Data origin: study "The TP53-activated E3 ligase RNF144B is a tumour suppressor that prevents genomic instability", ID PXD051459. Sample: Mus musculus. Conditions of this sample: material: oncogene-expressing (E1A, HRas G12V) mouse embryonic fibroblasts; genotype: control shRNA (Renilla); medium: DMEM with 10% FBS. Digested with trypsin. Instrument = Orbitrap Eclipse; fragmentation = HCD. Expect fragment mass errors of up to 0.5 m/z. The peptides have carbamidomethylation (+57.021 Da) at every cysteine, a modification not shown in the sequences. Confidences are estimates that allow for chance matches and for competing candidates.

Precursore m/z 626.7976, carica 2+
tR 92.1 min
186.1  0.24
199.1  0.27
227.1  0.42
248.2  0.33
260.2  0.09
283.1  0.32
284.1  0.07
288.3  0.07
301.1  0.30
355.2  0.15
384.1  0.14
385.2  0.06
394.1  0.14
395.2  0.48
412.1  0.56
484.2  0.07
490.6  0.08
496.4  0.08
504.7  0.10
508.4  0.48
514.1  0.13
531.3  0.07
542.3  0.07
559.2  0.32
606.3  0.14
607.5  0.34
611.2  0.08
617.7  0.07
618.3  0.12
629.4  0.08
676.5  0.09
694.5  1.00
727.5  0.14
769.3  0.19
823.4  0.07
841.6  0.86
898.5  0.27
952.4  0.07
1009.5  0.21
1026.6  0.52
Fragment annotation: 1026.6 y8+ | 227.1 b2+ | 898.5 y7+ | 199.1 a2+ | 1009.5 y8-NH3+ | 769.3 y6+ | 355.2 b3+ | 606.3 y5+ | 514.1 y8++ | 260.2 y2+ | 629.4 b5-H2O+ | 484.2 b4+ | 617.7 prec-H2O++
Peptide: PEQEYSCVIK - 0.99
PTMs: only the fixed ones
Calculated monoisotopic mass: 1251.5805 Da
Mass error: +0.1 ppm
Matched intensity: 28%
Protein: Proliferating cell nuclear antigen (Pcna, P17918)
Residues: 129-138
Species: Mus musculus
Neutral mass: 1251.581 Da
Specificity: one end was not made by the enzyme